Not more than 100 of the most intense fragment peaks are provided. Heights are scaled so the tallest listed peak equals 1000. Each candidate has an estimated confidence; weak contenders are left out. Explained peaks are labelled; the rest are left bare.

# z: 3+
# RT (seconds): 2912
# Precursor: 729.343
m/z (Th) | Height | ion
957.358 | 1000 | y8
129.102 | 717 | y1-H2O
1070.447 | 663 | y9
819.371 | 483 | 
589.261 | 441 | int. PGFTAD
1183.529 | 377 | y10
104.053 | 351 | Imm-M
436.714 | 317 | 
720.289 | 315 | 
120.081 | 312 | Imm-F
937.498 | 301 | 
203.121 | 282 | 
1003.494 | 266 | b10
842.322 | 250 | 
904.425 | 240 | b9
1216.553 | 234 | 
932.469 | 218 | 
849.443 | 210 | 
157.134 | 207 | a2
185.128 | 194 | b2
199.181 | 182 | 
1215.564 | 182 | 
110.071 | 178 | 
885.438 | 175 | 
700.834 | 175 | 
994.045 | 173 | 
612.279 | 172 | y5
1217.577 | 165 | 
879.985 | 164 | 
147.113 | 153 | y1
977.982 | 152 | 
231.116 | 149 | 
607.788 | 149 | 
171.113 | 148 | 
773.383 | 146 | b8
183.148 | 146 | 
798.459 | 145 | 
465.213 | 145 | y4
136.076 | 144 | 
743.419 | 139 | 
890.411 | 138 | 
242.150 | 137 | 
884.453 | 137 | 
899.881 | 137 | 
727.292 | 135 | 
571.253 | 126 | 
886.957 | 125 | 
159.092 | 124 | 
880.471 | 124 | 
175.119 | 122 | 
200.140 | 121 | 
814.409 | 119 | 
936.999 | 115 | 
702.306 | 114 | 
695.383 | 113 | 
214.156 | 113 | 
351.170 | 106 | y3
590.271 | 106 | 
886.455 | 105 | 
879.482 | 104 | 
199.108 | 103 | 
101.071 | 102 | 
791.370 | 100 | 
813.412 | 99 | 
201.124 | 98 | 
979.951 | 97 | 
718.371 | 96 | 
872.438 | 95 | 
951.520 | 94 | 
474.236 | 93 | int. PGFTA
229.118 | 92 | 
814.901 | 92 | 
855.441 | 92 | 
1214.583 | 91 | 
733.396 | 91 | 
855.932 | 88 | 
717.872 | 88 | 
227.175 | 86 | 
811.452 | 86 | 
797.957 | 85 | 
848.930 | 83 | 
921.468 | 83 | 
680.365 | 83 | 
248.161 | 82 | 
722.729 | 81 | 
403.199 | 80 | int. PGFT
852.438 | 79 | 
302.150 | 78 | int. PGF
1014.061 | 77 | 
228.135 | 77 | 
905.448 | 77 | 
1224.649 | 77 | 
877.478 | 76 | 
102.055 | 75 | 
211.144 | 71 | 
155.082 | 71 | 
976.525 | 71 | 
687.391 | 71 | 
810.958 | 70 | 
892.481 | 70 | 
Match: IAPGFTADMVLLDDDFNTCK [98%]
Modified residues: none
Elemental formula: C96H148N22O32S2
Intensity explained: 35%
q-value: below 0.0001
Organism: Akkermansia muciniphila
Neutral mass: 2185.007 Da
Residues whose order the peaks leave open: I1-A2, P3-D8, T18-C19

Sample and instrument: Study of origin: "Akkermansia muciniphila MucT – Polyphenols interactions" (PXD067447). Biological source: Akkermansia muciniphila ATCC BAA-835. Experimental condition: strain: MucT (ATCC BAA-835); material: cells; medium: basal medium; treatment: vehicle control; time: 21 h. Proteolytic enzyme: trypsin. Acquisition details: instrument Orbitrap Exploris 480, fragmentation HCD.